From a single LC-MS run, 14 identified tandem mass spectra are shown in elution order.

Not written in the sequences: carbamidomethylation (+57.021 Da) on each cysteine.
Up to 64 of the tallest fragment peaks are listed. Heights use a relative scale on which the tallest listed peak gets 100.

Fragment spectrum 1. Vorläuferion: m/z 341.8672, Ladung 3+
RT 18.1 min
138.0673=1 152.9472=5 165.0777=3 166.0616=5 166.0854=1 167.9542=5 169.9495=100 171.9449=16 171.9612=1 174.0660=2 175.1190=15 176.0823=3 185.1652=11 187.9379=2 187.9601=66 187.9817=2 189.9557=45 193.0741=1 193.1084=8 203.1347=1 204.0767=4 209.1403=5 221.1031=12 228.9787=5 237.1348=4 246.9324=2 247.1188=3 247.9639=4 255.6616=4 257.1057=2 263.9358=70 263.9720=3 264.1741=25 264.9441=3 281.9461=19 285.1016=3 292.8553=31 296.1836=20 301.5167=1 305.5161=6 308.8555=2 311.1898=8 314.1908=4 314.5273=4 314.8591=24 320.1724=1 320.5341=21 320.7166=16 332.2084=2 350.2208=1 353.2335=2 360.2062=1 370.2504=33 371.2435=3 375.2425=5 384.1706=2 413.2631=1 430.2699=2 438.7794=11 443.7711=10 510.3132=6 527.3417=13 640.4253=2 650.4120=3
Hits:
1) M[Oxidation]HVIPVRR (99%)
Calculated mass: 1022.5808 Da
Precursor mass error: -1.0 ppm
Intensity explained: 29%
Identified fragments: y6++ (370.2504); y7+++ (292.8553); y4++ (264.1741); precursor-CH4SO+++ (320.5341); y5++ (320.7166); y1+ (175.1190); y4+ (527.3417); b2-CH4SO+ (221.1031); y7++ (438.7794); y4-NH3+ (510.3132); y4-NH3++ (255.6616); y2-NH3+ (314.1908); b2+ (285.1016); a2+ (257.1057); y7-NH3++ (430.2699); y5+ (640.4253); b3+ (384.1706); y3-NH3+ (413.2631); b3-CH4SO+ (320.1724)

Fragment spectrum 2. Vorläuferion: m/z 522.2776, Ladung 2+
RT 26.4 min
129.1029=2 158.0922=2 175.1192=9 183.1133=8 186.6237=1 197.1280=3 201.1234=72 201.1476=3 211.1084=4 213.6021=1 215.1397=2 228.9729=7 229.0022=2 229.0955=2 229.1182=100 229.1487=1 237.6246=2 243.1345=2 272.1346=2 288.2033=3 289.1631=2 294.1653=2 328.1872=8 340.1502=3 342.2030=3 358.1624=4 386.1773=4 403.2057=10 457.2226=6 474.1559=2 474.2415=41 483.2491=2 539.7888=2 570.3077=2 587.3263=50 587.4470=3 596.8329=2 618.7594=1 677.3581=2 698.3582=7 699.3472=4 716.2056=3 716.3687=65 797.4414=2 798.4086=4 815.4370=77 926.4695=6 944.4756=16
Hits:
1) VEVEIANNR (99%)
Calculated mass: 1042.5407 Da
Precursor mass error: -0.1 ppm
Intensity explained: 90%
Identified fragments: b2+ (229.1182); y7+ (815.4370); a2+ (201.1234); y6+ (716.3687); y5+ (587.3263); y4+ (474.2415); y8+ (944.4756); y3+ (403.2057); y1+ (175.1192); b3+ (328.1872); y6-H2O+ (698.3582); y8-H2O+ (926.4695); int(EVE) (358.1624); b2-H2O+ (211.1084); y7-NH3+ (798.4086); y6-NH3+ (699.3472); y3-NH3+ (386.1773); int(VEI) (342.2030); int(EVE-H2O) (340.1502); y2-NH3+ (272.1346); y2+ (289.1631); y5++ (294.1653); int(EI) (243.1345); y1-NH3+ (158.0922); b5+ (570.3077); y4++ (237.6246); int(EI-CO) (215.1397)

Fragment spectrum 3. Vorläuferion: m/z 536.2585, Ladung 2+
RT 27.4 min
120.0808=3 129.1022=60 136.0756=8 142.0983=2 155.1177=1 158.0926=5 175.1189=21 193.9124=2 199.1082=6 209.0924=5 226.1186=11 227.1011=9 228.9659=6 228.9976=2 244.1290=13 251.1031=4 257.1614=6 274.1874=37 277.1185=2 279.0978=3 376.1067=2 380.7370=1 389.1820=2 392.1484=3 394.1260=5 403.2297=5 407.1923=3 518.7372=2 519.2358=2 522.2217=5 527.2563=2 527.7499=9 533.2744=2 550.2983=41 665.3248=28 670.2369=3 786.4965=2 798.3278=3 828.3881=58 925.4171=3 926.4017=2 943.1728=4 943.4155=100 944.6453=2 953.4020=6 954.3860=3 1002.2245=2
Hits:
1) KDYDFEVR (99%)
Calculated mass: 1070.5033 Da
Precursor mass error: -0.8 ppm
Intensity explained: 76%
Identified fragments: y7+ (943.4155); y6+ (828.3881); y4+ (550.2983); y2+ (274.1874); y5+ (665.3248); y1+ (175.1189); b2+ (244.1290); b2-H2O+ (226.1186); b2-NH3+ (227.1011); precursor-NH3++ (527.7499); Imm-Y (136.0756); y2-NH3+ (257.1614); int(DYD) (394.1260); y3+ (403.2297); b4+ (522.2217); y1-NH3+ (158.0926); int(DY-CO) (251.1031); b6+ (798.3278); int(DY) (279.0978); b3+ (407.1923); Imm-F (120.0808); int(FE) (277.1185); b3-H2O+ (389.1820); precursor-H2O++ (527.2563); y4-NH3+ (533.2744)

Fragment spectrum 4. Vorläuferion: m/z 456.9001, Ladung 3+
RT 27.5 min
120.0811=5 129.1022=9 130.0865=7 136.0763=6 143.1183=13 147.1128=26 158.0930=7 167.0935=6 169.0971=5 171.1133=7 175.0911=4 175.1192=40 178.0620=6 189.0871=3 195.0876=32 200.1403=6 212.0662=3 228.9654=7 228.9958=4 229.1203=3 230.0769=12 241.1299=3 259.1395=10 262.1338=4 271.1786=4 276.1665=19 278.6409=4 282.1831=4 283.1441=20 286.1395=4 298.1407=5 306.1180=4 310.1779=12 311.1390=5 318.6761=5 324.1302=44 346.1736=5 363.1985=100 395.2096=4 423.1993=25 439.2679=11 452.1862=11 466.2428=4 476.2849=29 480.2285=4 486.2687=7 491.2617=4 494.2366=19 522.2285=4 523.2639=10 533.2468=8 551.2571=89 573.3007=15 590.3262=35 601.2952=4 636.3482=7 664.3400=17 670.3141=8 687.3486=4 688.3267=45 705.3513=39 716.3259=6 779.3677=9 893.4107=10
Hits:
1) GHEVAGIDNLSTR (99%)
Calculated mass: 1367.6793 Da
Precursor mass error: -0.6 ppm
Intensity explained: 76%
Identified fragments: y3+ (363.1985); b6+ (551.2571); y6-NH3+ (688.3267); b3+ (324.1302); y1+ (175.1192); y6+ (705.3513); y5+ (590.3262); b2+ (195.0876); y4+ (476.2849); b4+ (423.1993); b5+ (494.2366); y2+ (276.1665); b7+ (664.3400); y5-NH3+ (573.3007); int(VA-CO) (143.1183); int(DN) (230.0769); a6+ (523.2639); b9+ (893.4107); y2-NH3+ (259.1395); b8+ (779.3677); b6-H2O+ (533.2468); y1-NH3+ (158.0930); a7+ (636.3482); int(VA) (171.1133); a2+ (167.0935); y3-NH3+ (346.1736); b3-H2O+ (306.1180); y6-H2O+ (687.3486); int(GID) (286.1395); a5+ (466.2428); int(EV) (229.1203); int(ST) (189.0871)

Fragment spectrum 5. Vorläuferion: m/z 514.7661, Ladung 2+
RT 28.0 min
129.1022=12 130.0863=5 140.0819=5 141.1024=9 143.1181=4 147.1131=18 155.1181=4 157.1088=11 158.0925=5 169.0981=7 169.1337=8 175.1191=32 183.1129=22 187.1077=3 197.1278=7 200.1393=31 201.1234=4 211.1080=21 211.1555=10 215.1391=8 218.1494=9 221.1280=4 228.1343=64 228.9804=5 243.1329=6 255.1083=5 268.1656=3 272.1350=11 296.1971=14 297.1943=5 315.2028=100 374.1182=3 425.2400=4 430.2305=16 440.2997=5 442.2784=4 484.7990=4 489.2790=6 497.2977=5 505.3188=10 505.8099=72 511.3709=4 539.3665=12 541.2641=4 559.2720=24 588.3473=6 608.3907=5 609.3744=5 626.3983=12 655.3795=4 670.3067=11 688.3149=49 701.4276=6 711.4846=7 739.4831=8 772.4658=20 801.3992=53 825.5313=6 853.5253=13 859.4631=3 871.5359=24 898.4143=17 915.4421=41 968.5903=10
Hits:
1) INIEEDPAK (99%)
Calculated mass: 1027.5186 Da
Precursor mass error: -0.9 ppm
Intensity explained: 56%
Identified fragments: y3+ (315.2028); b2+ (228.1343); y7+ (801.3992); y6+ (688.3149); y8+ (915.4421); a2+ (200.1393); y5+ (559.2720); b2-NH3+ (211.1080); y1+ (147.1131); y8-NH3+ (898.4143); y4+ (430.2305); y1-H2O+ (129.1022); y6-H2O+ (670.3067); int(PA-CO) (141.1024); y2+ (218.1494); int(IE-CO) (215.1391); int(PA) (169.0981); int(IE) (243.1329); y3-H2O+ (297.1943); y1-NH3+ (130.0863); y5-H2O+ (541.2641); y2-NH3+ (201.1234); int(EED) (374.1182)

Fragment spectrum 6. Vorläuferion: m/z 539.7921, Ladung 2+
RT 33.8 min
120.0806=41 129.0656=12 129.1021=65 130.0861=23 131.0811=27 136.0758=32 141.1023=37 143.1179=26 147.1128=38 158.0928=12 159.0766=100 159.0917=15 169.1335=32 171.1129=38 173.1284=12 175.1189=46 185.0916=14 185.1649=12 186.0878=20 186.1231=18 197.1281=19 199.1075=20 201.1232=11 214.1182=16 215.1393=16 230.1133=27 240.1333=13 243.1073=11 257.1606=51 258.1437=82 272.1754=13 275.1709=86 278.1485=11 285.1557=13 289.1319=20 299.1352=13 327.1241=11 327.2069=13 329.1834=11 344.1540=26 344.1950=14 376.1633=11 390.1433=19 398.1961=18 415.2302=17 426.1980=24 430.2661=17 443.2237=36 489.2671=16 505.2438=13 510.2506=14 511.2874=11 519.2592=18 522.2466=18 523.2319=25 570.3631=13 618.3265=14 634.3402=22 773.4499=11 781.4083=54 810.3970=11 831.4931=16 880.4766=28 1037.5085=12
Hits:
1) TPVFTVESAK (99%)
Calculated mass: 1077.5706 Da
Precursor mass error: -0.9 ppm
Intensity explained: 29%
Identified fragments: y5-H2O++ (258.1437); y1-H2O+ (129.1021); y7+ (781.4083); Imm-F (120.0806); y1+ (147.1128); a2+ (171.1129); y8+ (880.4766); y1-NH3+ (130.0861); y6+ (634.3402); b2+ (199.1075); y9++ (489.2671); int(PVF) (344.1950); y2-NH3+ (201.1232)

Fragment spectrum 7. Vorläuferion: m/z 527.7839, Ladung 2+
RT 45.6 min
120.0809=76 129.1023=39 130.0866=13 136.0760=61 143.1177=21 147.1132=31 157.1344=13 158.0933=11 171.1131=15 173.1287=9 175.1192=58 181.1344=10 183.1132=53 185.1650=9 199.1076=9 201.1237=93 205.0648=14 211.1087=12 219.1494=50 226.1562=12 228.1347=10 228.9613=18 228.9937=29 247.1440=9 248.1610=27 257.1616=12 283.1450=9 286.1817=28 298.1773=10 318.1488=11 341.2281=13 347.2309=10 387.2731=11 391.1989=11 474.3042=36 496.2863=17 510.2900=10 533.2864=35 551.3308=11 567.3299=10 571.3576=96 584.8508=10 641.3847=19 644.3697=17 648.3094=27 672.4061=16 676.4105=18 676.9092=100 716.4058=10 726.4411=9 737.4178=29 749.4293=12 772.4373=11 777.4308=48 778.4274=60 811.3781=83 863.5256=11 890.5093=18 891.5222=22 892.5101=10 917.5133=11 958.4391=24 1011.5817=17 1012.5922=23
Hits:
1) M[Oxidation]GINLYVTK (90%)
Calculated mass: 1053.5529 Da
Precursor mass error: +0.4 ppm
Intensity explained: 15%
Identified fragments: Imm-Y (136.0760); y1-H2O+ (129.1023); y1+ (147.1132); y6+ (737.4178); y2+ (248.1610); b2+ (205.0648); y1-NH3+ (130.0866); b3+ (318.1488); y4+ (510.2900); y3+ (347.2309)
Probable second peptide in the scan: EVALRPEITPSIVR (3+, m/z 527.31): y1+ (175.1192); y3+ (387.2731); y4+ (474.3042); y5+ (571.3576); y6+ (672.4061); y9+ (1011.5817)

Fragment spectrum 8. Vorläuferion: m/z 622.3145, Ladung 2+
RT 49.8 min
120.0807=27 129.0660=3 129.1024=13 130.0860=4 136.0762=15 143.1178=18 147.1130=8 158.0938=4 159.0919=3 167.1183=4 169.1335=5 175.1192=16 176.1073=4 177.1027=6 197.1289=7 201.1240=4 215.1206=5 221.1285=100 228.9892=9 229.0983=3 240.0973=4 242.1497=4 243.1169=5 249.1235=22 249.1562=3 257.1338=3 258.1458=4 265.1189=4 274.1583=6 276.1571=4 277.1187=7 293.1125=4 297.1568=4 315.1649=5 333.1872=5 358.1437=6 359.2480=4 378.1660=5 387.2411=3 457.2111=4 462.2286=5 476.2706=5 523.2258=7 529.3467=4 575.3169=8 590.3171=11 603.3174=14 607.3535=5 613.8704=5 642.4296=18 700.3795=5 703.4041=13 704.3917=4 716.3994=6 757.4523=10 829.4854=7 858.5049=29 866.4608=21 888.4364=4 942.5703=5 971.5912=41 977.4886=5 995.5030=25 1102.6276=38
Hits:
1) TFEYLNSLEK (99%)
Calculated mass: 1242.6132 Da
Precursor mass error: +1.0 ppm
Intensity explained: 48%
Identified fragments: a2+ (221.1285); Imm-F (120.0807); y8+ (995.5030); b2+ (249.1235); y7+ (866.4608); Imm-Y (136.0762); y1-H2O+ (129.1024); y6+ (703.4041); y5+ (590.3171); y1+ (147.1130); int(FE) (277.1187); b4-H2O+ (523.2258); int(LNS) (315.1649); y4+ (476.2706); b3+ (378.1660); y8-H2O+ (977.4886); int(SL) (201.1240); y1-NH3+ (130.0860); y2+ (276.1571); int(EY-CO) (265.1189); int(EY) (293.1125); y2-H2O+ (258.1458); int(LNS-H2O) (297.1568)

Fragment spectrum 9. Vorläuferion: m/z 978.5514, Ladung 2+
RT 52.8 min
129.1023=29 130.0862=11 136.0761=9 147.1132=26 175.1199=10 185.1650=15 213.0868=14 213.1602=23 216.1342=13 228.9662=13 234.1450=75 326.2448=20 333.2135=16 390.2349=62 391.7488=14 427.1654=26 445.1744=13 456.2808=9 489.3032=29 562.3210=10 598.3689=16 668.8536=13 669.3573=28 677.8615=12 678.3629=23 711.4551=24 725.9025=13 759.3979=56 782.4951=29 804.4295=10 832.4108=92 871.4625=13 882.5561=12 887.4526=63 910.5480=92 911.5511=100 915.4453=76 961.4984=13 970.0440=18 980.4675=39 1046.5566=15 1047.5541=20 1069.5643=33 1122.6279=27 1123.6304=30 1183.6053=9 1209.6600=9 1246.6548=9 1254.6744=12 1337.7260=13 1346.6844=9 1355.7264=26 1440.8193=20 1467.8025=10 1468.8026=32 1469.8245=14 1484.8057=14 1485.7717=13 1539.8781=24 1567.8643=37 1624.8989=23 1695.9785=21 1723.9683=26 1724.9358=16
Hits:
1) RVASAILAQPDMTLVGVSK (99%)
Calculated mass: 1955.0874 Da
Precursor mass error: +0.4 ppm
Intensity explained: 42%
Identified fragments: b9+ isotope (911.5511); b9+ (910.5480); y2+ (234.1450); y4+ (390.2349); b11+ isotope (1123.6304); y1-H2O+ (129.1023); b8+ (782.4951); y5+ (489.3032); b11+ (1122.6279); y1+ (147.1132); b7+ (711.4551); y10+ isotope (1047.5541); precursor-NH3++ (970.0440); b6+ (598.3689); y3+ (333.2135); y10+ (1046.5566); y2-H2O+ (216.1342); b13-H2O++ (668.8536); int(PDMT) (445.1744); a9+ (882.5561); b13++ (677.8615); y1-NH3+ (130.0862); b14+ (1467.8025)

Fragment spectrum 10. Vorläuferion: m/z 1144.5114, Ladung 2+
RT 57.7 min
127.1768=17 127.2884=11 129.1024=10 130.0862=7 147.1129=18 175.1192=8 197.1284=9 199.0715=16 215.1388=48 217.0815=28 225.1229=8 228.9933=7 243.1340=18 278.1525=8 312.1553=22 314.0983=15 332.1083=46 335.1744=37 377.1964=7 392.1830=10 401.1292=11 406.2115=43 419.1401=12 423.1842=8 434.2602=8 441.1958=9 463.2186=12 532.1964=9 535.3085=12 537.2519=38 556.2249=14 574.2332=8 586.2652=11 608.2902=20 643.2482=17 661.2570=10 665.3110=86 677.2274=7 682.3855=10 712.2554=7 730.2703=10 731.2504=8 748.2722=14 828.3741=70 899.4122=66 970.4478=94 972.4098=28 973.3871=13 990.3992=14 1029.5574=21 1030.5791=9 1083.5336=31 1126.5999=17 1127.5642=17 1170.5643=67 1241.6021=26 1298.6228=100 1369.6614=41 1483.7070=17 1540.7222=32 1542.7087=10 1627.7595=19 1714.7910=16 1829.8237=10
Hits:
1) EISEDSSGNAGASIAAYGAMAGMK (99%)
Calculated mass: 2287.0097 Da
Precursor mass error: -0.6 ppm
Intensity explained: 77%
Identified fragments: y14+ (1298.6228); y10+ (970.4478); y7+ (665.3110); y8+ (828.3741); y12+ (1170.5643); y9+ (899.4122); a2+ (215.1388); int(SED) (332.1083); y4+ (406.2115); y15+ (1369.6614); y5+ (537.2519); y3+ (335.1744); y17+ (1540.7222); y11+ (1083.5336); int(SE) (217.0815); y13+ (1241.6021); b3-H2O+ (312.1553); y6+ (608.2902); y18+ (1627.7595); y1+ (147.1129); b2+ (243.1340); y16+ (1483.7070); y19+ (1714.7910); int(SE-H2O) (199.0715); int(SED-H2O) (314.0983); b10+ (990.3992); b5-H2O+ (556.2249); int(SEDS) (419.1401); y1-H2O+ (129.1024); y20+ (1829.8237); b4-H2O+ (441.1958); y2+ (278.1525); b5+ (574.2332); b2-H2O+ (225.1229); y1-NH3+ (130.0862)

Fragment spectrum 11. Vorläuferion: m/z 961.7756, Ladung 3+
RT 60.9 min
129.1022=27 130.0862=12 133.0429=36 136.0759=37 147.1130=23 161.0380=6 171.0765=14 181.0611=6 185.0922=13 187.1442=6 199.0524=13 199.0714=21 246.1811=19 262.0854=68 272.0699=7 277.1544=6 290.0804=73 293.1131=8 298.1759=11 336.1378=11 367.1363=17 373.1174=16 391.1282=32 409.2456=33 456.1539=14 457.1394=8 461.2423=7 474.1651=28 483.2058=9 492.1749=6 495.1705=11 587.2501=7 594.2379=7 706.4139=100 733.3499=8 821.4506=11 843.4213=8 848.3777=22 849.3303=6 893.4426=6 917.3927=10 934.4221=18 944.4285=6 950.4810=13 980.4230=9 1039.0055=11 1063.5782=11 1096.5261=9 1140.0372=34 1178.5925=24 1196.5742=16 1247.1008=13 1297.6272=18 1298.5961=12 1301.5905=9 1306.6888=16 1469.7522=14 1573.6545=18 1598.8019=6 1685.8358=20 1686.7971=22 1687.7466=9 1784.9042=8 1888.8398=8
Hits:
1) CETTLSDYEVSEYKDIEDPSIYVK (99%)
Calculated mass: 2882.3056 Da
Precursor mass error: -0.2 ppm
Intensity explained: 74%
Identified fragments: y6+ (706.4139); b2+ (290.0804); a2+ (262.0854); Imm-Y (136.0759); a1+ (133.0429); y19++ (1140.0372); y3+ (409.2456); b3+ (391.1282); b4-H2O+ (474.1651); y1-H2O+ (129.1022); y10+ (1178.5925); y1+ (147.1130); y14+ (1685.8358); y2+ (246.1811); y22++ (1297.6272); y20++ (1196.5742); b3-H2O+ (373.1174); y11+ (1306.6888); y12+ (1469.7522); int(PS) (185.0922); y8+ (950.4810); y21++ (1247.1008); y1-NH3+ (130.0862); y17++ (1039.0055); y9+ (1063.5782); int(SDYE) (495.1705); int(PSI) (298.1759); y7+ (821.4506); y18++ (1096.5261); y14++ (843.4213); y15+ (1784.9042); int(YE) (293.1131); int(PSIY) (461.2423); b5-H2O+ (587.2501); b2-H2O+ (272.0699); b4+ (492.1749); int(IY) (277.1544); y13+ (1598.8019)

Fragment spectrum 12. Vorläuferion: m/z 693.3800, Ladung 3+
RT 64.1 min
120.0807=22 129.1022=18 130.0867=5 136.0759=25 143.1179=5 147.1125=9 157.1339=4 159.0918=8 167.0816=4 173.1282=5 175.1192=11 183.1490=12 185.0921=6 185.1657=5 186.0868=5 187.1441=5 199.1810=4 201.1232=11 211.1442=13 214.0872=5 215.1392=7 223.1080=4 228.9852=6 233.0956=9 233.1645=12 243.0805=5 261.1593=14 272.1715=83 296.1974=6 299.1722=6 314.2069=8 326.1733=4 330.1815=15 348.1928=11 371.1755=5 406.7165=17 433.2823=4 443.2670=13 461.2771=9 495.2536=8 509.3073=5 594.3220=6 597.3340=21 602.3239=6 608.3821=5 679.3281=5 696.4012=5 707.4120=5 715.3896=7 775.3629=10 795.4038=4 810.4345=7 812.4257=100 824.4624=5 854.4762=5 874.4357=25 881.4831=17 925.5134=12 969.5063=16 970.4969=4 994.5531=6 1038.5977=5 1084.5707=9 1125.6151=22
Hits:
1) KM[Oxidation]AEELGVPLLGQVPLDPR (99%)
Calculated mass: 2077.1242 Da
Precursor mass error: -2.9 ppm
Intensity explained: 28%
Identified fragments: y2+ (272.1715); b8+ (874.4357); y5+ (597.3340); y8+ (881.4831); y1+ (175.1192); b7+ (775.3629); b10+ (1084.5707); b8-CH4SO+ (810.4345); y5++ (299.1722); int(PLLGQ) (509.3073); y6+ (696.4012); y7+ (824.4624); int(PLD) (326.1733)
Probable second peptide in the scan: EMGVDFLVAGGYK (2+, m/z 693.34): y1+ (147.1125); y5+ (495.2536); y6+ (594.3220); y7+ (707.4120); y8+ (854.4762); y9+ (969.5063)

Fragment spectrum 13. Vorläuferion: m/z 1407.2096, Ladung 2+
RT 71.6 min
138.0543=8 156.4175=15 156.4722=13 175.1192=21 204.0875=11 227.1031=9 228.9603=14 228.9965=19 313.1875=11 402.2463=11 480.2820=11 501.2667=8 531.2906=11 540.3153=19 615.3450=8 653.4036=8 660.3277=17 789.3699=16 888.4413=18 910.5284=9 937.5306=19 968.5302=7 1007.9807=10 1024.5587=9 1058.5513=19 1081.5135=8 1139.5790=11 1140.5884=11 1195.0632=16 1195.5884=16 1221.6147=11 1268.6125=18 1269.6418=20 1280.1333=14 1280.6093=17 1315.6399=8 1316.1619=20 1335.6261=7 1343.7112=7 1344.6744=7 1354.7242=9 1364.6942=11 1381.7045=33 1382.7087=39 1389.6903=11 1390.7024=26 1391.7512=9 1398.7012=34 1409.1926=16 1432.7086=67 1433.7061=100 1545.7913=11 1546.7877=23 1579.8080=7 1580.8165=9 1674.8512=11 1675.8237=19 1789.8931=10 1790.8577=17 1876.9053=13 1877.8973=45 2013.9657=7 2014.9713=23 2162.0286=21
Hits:
1) ALAGLGGIFHSDELPNYGIVEEEVQR (99%)
Calculated mass: 2812.4032 Da
Precursor mass error: +0.5 ppm
Intensity explained: 52%
Identified fragments: y12+ isotope (1433.7061); y12+ (1432.7086); b14+ isotope (1382.7087); precursor-NH3++ (1398.7012); b14+ (1381.7045); y1+ (175.1192); b7+ (540.3153); b10+ (937.5306); y9+ (1058.5513); b13+ (1268.6125); y7+ (888.4413); y5+ (660.3277); y6+ (789.3699); y16+ (1876.9053); y4+ (531.2906); b4+ (313.1875); b12+ isotope (1140.5884); y13+ (1545.7913); y10+ (1221.6147); b12+ (1139.5790); y14+ (1674.8512); y3+ (402.2463); y15+ (1789.8931); b11+ (1024.5587); b8+ (653.4036); y17+ (2013.9657)

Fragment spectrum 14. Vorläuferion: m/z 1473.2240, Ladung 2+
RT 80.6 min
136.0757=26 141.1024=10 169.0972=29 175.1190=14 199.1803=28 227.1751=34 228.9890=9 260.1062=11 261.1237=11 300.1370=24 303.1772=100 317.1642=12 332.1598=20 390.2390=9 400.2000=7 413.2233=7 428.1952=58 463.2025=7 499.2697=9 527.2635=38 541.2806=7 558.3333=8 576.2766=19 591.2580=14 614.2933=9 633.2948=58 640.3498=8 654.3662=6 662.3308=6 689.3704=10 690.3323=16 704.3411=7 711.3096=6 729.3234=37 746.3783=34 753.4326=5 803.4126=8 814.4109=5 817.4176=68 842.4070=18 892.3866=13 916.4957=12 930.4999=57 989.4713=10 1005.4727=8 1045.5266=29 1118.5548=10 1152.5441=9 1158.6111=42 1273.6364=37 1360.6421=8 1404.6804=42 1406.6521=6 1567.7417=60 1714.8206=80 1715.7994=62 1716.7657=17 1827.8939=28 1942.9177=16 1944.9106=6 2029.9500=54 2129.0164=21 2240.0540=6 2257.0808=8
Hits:
1) LIYPAMQVSDIFYMDLDIALGGTDQR (99%)
Calculated mass: 2944.4351 Da
Precursor mass error: -0.5 ppm
Intensity explained: 73%
Identified fragments: y2+ (303.1772); y15+ (1714.8206); y14+ (1567.7417); y6+ (633.2948); int(PAMQ) (428.1952); y9+ (930.4999); y18+ (2029.9500); y11+ (1158.6111); y13+ (1404.6804); int(PAMQV) (527.2635); y12+ (1273.6364); y7+ (746.3783); b2+ (227.1751); int(PA) (169.0972); y10+ (1045.5266); y16+ (1827.8939); a2+ (199.1803); Imm-Y (136.0757); int(PAM) (300.1370); b18+ (2129.0164); int(YPA) (332.1598); y5+ (576.2766); y17+ (1942.9177); y1+ (175.1190); b8+ (916.4957); int(MQ) (260.1062); int(YP) (261.1237); int(PA-CO) (141.1024); b6+ (689.3704); b10+ (1118.5548); int(PAMQVS) (614.2933); b3+ (390.2390); b5+ (558.3333); y20+ (2257.0808); int(YPAM) (463.2025); y20-NH3+ (2240.0540)

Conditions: Recorded for this sample: organism: Metallosphaera javensis; material: whole cells; treatment: none (host monoculture). The protease here was trypsin. Mass spectrometer Orbitrap Exploris 480, fragmentation HCD.